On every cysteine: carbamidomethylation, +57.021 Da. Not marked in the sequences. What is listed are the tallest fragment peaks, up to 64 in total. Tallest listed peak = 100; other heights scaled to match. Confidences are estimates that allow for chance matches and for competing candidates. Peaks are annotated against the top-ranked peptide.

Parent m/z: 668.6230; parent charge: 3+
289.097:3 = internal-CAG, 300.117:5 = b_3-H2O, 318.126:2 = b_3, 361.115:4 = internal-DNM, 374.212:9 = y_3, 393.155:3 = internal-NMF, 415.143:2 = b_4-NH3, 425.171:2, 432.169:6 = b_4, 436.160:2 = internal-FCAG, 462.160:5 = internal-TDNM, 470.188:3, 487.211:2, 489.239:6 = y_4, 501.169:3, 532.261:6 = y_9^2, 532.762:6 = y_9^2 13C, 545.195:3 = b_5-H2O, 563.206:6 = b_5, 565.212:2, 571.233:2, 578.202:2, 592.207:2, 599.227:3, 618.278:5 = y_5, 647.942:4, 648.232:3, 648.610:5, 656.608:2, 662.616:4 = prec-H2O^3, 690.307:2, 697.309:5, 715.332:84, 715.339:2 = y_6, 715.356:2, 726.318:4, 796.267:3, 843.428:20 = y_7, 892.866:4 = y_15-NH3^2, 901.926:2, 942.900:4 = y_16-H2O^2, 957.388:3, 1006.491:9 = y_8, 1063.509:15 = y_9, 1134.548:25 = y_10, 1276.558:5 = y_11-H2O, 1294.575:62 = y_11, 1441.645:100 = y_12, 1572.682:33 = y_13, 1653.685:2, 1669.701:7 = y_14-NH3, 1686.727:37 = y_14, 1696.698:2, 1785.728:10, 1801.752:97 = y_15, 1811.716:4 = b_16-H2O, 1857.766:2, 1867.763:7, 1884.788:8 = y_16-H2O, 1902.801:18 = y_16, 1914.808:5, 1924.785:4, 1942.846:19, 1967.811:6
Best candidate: TTDNMFCAGYKPEDAQR - 0.99
Formula: C83H126N24O30S2 | Theoretical neutral mass: 2002.8513 Da | Precursor mass error: -2.1 ppm | Share of listed intensity explained: 73% | Bond coverage: 14 of 16 | Protein match: Prothrombin (f2, A0A8C9Y2Z2) | Position in protein: 546-562 | Residues the ladder does not order: A15-R17

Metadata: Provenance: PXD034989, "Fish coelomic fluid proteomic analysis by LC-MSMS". Digestion of the proteins employed trypsin. The instrument used was timsTOF Pro.